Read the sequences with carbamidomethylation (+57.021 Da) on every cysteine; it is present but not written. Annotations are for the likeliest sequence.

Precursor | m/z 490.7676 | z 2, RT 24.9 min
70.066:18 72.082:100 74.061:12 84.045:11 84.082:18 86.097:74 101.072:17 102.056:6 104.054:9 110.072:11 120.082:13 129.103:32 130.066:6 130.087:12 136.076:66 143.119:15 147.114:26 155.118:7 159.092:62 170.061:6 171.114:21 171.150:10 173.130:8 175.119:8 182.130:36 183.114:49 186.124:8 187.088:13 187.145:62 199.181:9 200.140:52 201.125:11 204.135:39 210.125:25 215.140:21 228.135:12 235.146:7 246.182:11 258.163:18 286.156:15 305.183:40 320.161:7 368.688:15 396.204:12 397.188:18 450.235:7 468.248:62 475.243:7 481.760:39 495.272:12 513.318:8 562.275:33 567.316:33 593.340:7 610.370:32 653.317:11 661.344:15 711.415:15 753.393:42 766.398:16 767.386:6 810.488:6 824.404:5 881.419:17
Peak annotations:
- 72.082: V immonium
- 74.061: T immonium
- 84.045: Q-NH3 immonium
- 84.082: K-NH3 immonium
- 101.072: a1+
- 129.103: y1-H2O+
- 130.087: y1-NH3+
- 136.076: Y immonium
- 147.114: y1+
- 159.092: W immonium
- 186.124: y2-H2O+
- 200.140: a2+
- 204.135: y2+
- 210.125: b2-H2O+
- 228.135: b2+
- 258.163: internal VW-CO
- 286.156: internal VW
- 305.183: y3+
- 368.688: y6-NH3++
- 396.204: b3-H2O+
- 397.188: b3-NH3+
- 450.235: y4-H2O+
- 468.248: y4+
- 481.760: precursor-H2O++
- 495.272: b4-H2O+
- 567.316: y5+
- 753.393: y6+
Plausible peptides: {"QVWVYTGK": "confident"}
PTMs: none | Formula: C47H69N11O12 | Monoisotopic mass: 979.5127 Da | Intensity explained: 57% | Cleavages seen: 6 of 7 | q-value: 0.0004 | Measured neutral mass: 979.521 Da | Residues whose order the peaks leave open: Q1-V2
Probably co-isolated: VGYVSGWGR, 2+, precursor 490.75. Ions: y1+ 175.119, b3+ 320.161, y4+ 475.243, y5+ 562.275, y6+ 661.344, y7+ 824.404

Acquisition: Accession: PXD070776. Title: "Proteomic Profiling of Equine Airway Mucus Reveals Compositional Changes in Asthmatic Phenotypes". Source species: Equus caballus. The sample: material: airway mucus from bronchoalveolar lavage fluid; extract: Alcian Blue precipitated mucus pellet, FASP tryptic digest. The digesting enzyme was trypsin. MS2 spectra: HCD, acquired on Q Exactive HF.